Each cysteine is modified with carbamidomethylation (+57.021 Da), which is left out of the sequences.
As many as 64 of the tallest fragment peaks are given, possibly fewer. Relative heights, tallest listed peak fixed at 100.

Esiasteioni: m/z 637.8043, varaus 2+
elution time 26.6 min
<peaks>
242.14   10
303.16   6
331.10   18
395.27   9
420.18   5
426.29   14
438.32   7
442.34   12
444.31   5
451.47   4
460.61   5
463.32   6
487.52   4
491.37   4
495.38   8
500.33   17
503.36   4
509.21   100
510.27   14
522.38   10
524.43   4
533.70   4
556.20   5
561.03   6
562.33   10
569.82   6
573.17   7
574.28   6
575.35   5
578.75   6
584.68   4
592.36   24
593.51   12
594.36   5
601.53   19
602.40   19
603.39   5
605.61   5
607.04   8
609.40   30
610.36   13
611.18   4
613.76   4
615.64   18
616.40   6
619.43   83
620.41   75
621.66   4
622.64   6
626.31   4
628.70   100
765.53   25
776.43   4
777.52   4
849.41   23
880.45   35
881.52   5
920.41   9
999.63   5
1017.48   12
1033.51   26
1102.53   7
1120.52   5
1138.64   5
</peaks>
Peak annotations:
- y2, 242.14
- y4, 426.29
- y7, 765.53
- y8, 880.45
- y9, 1017.48
- y9^2, 509.21
- b3, 395.27
- b4, 510.27
- b7, 849.41
- b8, 920.41
- b9, 1033.51
- b10, 1120.52
- y9-H2O^2, 500.33
- b10-H2O, 1102.53
- parent-H2O^2, 628.70
- y8 iso1, 881.52
ID: AWHDHSDAISK(+8.01)
Confidence in the match: 0.99
Modifications: a heavy SILAC label on K11; Elemental formula: C49[13C]6H79N15[15N]2O18; Precursor mass error: +0.7 ppm; Cleavages seen: 7 of 10; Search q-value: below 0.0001; Protein: Alkyl hydroperoxide reductase C (ahpC, P0A0B5); Taxon: Staphylococcus aureus; Precursor neutral mass: 1273.594 Da

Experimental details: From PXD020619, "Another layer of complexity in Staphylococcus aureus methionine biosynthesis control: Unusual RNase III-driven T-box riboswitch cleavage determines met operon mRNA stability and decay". Sample organism: Staphylococcus aureus subsp. aureus str. Newman. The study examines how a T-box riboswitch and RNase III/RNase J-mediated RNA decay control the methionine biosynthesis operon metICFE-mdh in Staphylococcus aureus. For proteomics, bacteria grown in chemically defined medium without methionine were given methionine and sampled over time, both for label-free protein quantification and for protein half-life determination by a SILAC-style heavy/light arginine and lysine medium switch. Peptides were produced with trypsin as the protease. The peptide ions were fragmented by CID. Expect fragment mass errors of up to 0.5 m/z.